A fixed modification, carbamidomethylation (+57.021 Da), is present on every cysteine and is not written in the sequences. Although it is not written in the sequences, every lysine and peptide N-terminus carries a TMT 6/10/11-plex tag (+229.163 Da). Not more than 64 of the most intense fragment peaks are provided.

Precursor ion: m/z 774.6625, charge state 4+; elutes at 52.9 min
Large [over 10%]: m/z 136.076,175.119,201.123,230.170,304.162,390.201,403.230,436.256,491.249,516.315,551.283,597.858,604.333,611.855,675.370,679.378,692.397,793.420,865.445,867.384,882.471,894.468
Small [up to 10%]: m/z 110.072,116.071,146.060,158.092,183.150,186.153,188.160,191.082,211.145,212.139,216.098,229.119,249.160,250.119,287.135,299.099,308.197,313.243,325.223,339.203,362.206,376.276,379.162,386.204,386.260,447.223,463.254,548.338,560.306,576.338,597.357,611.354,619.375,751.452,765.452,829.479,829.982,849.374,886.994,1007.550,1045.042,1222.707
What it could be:
1. CTLAW(+3.99)KPPLQDGGSDITNYIVER, probability 90%
Calculated monoisotopic mass: 3094.6163 Da
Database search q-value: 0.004
Protein match: Titin (Ttn, A2ASS6)
Stretches of unproven order: P7-L9, G12-D15
Fragment assignments: 175.119 (y1) | 304.162 (y2) | 403.230 (y3) | 516.315 (y4) | 679.378 (y5) | 793.420 (y6) | 894.468 (y7) | 1007.550 (y8) | 390.201 (b1) | 491.249 (b2) | 604.333 (b3) | 675.370 (b4) | 865.445 (b5) | 1222.707 (b6) | 611.855 (b6(2+)) | 765.452 (b9(2+)) | 829.479 (b10(2+)) | 886.994 (b11(2+)) | 1045.042 (b15(2+)) | 158.092 (y1-17) | 287.135 (y2-17) | 386.204 (y3-17) | 362.206 (a1) | 463.254 (a2) | 576.338 (a3) | 183.150 (internal-PL-28) | 201.123 (internal-DI-28) | 211.145 (internal-PL) | 216.098 (internal-TN) | 229.119 (internal-DI) | 308.197 (internal-PPL) | 339.203 (internal-PLQ) | 379.162 (internal-TNY) | 436.256 (internal-PPLQ) | 548.338 (internal-W(+3.99)K) | 551.283 (internal-PPLQD) | 619.375 (internal-AW(+3.99)K) | 136.076 (imm(Y)) | 230.170 (intact tag) | 829.982 (b10(2+) 13C)

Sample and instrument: Sample species: Mus musculus. The sample: strain: C57BL/6 background; material: tibialis anterior muscle; health: mixed: healthy and Duchenne muscular dystrophy models; time: 80 weeks of age; multiplexed genotypes: wild type, mdx, mdx52 (3 mice each); fraction: IEF fraction 56. Digestion enzyme: trypsin. The instrument was Q Exactive, and the fragmentation method was HCD.